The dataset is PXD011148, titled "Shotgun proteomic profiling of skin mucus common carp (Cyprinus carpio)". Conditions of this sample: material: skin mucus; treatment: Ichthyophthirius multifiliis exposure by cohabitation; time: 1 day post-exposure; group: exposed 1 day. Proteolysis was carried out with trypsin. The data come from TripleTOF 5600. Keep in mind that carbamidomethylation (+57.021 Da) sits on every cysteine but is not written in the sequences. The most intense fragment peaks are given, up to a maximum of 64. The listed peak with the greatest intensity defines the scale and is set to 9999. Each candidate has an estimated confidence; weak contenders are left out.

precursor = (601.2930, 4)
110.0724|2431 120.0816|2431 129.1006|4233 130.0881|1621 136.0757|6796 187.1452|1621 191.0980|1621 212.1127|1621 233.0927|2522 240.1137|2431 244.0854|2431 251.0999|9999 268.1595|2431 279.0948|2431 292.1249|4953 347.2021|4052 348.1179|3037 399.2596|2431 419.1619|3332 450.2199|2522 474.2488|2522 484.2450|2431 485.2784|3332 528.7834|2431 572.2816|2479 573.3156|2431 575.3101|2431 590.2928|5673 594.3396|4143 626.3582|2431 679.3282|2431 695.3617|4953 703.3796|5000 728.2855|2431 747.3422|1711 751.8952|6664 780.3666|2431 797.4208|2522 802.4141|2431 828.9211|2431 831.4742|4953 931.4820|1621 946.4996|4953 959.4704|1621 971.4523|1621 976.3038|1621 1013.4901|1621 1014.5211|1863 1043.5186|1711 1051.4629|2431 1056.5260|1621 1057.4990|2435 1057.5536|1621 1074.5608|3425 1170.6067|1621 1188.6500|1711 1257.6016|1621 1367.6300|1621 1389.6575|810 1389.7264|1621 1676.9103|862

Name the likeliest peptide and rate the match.
DYSAYQATISDLQDKIQDATR (99%)

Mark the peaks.
136.0757 immonium Y | 251.0999 a2 | 279.0948 b2 | 347.2021 y3 | 348.1179 b3-H2O | 419.1619 b4-H2O | 528.7834 y9-H2O++ | 572.2816 y5-H2O | 590.2928 y5 | 695.3617 y12++ | 703.3796 y6 | 728.2855 b6 | 751.8952 y13++ | 802.4141 y14++ | 828.9211 y15-H2O++ | 831.4742 y7 | 946.4996 y8 | 1056.5260 y9-H2O | 1074.5608 y9 | 1170.6067 y10-NH3

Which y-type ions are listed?
y3, y5, y6, y7, y8, y9, y12, y13 and y14.

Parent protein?
Keratin 15 (LOC109051528, A0A8C2KGD9), residues 159 to 179; it is shared, with other genes numbering 8.